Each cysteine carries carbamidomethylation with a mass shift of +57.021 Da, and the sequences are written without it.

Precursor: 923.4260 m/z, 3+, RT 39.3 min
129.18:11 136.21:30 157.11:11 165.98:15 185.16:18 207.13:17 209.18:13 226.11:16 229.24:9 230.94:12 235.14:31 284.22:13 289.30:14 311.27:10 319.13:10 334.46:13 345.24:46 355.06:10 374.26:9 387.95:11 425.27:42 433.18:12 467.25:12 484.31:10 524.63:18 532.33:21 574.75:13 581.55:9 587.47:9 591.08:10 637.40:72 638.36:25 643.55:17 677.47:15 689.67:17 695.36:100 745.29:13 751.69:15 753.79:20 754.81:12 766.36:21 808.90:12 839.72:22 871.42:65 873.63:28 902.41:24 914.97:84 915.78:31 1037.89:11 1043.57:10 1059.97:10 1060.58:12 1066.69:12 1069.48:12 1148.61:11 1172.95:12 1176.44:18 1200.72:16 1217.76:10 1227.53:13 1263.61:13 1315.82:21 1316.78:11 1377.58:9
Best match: EFRPHVMTTYDENGGYPHPDHIR
Match confidence: 99%
Elemental formula: C122H174N36O37S
Calculated mass: 2767.2561 Da
Matched intensity: 34%
Organism: Mycolicibacterium smegmatis
Measured neutral mass: 2767.256 Da
Order not shown by the fragments: E1-R3, P4-H5, M7-T8, T9-D11, E12-N13, G15-Y16, P19-D20, H21-R23
What each peak is: 425.27 = y3 | 637.40 = y5 | 319.13 = y5^2+ | 387.95 = y6^2+ | 871.42 = y7 | 1148.61 = y10 | 574.75 = y10^2+ | 591.08 = y15^3+ | 433.18 = b3 | 334.46 = b5^2+ | 766.36 = b6 | 1377.58 = b11 | 689.67 = b11^2+ | 839.72 = b14^2+ | 1066.69 = b18^2+ | 1172.95 = b20^2+ | 157.11 = y1-H2O | 753.79 = y13^2+ or b12^2+ | 136.21 = immonium Y | 638.36 = y5 iso1

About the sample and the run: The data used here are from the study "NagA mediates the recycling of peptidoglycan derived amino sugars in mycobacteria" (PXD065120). Biological source: Mycolicibacterium smegmatis. Experimental condition: material: whole cells; medium: Middlebrook 7H9; time: mid-exponential phase (OD600 0.8); genotype: nagA deletion mutant. Cleaved with trypsin. Data were collected on Orbitrap Fusion. The fragment scans are low resolution (about ±0.5 m/z).